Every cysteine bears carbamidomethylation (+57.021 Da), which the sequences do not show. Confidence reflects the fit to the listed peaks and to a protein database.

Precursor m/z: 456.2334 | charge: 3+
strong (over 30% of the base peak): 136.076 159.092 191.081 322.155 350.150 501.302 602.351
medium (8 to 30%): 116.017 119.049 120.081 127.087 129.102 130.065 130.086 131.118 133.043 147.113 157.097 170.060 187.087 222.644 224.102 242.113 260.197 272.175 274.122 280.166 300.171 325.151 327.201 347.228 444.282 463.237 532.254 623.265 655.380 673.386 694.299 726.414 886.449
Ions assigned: y1-H2O = 129.10, y1-NH3 = 130.09, Imm-C(cam) = 133.04, Imm-Y = 136.08, y1 = 147.11, Imm-W = 159.09, y4(2+) = 222.64, internal-GPS-H2O = 224.10, internal-GPS = 242.11, y2 = 260.20, internal-WL-CO = 272.18, internal-LC = 274.12, internal-WL = 300.17, a2 = 322.16, y3 = 347.23, b2 = 350.15, y4 = 444.28, b3 = 463.24, y5 = 501.30, y6 = 602.35, b4 = 623.27, y7-H2O = 655.38, y7 = 673.39, b5 = 694.30, y8-H2O = 726.41, y9-H2O = 886.45
Interpretation: YWLCAATGPSIK, very strong
Mods: only the fixed ones; Molecular formula: C63H95N15O17S; Explained intensity: 75%; Bond coverage: 10 of 11; Protein: Small ribosomal subunit protein RACK1 (RACK1, P63244); Location: 246-257

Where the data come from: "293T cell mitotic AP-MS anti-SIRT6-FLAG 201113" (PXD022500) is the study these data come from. The biological source of the sample is Homo sapiens. Sample details: strain: HEK293T; material: cells; treatment: paclitaxel (mitotic arrest); time: mitosis; medium: DMEM with 10% fetal bovine serum; extract: anti-FLAG immunoprecipitation, in-gel digest. Protein cleavage by trypsin. Which instrument and fragmentation? Q Exactive HF and HCD.